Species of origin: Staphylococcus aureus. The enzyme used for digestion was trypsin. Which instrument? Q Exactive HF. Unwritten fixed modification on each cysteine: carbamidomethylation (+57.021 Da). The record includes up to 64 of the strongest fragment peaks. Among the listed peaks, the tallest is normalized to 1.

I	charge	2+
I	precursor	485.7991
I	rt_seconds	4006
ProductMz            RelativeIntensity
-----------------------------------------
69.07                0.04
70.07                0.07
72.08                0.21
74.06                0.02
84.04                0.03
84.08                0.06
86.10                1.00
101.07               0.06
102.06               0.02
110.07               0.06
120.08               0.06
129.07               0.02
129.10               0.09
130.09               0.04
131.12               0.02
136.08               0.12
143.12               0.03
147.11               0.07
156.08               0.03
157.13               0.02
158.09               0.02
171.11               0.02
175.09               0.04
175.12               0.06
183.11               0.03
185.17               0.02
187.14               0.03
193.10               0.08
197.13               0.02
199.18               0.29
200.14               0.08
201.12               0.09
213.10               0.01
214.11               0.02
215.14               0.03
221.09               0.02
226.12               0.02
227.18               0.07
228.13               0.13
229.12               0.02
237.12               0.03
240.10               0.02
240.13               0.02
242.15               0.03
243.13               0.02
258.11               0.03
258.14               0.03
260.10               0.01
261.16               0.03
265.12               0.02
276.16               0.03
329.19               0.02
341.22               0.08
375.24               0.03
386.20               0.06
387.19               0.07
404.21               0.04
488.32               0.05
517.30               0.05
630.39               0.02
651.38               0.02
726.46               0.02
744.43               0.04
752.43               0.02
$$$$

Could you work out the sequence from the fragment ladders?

The neutral mass of the precursor (m/z 485.7991, 2+) is 969.584 Da.

y series read C-terminus first; origin at water plus a proton (19.018):
y1 147.11: +128.09 = K
y2 276.16: +129.05 = E
y3 404.21: +128.05 = Q
y4 517.30: +113.09 = L/I
y5 630.39: +113.09 = L/I
y6 744.43: +114.04 = N
Last y -> MH+ (whole peptide): 226.16 = perhaps L/I + L/I

Start at 1.007 (a proton) and follow the b series from the N-terminus:
b2 227.18: +226.17 = perhaps L/I + L/I
b3 341.22: +114.04 = N

These steps get as far as {226.17}NLLQEK, leaving the gaps open. I and L are not distinguished.

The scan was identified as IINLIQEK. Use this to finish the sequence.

226.17: II, 226.168 by calculation
Peptide mass: 969.586 Da (calculated).

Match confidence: 99%
Fragment ions: {"86.10": "L/I immonium", "199.18": "a2", "228.13": "internal IN", "129.10": "y1-H2O", "341.22": "b3", "200.14": "internal IN-CO", "227.18": "b2", "147.11": "y1", "387.19": "y3-NH3", "386.20": "y3-H2O", "84.08": "K-NH3 immonium", "101.07": "Q immonium", "517.30": "y4", "744.43": "y6", "130.09": "y1-NH3", "404.21": "y3", "258.14": "y2-H2O", "242.15": "internal IQ", "84.04": "E-H2O immonium", "258.11": "internal QE", "276.16": "y2", "102.06": "E immonium", "630.39": "y5", "240.10": "internal QE-H2O"}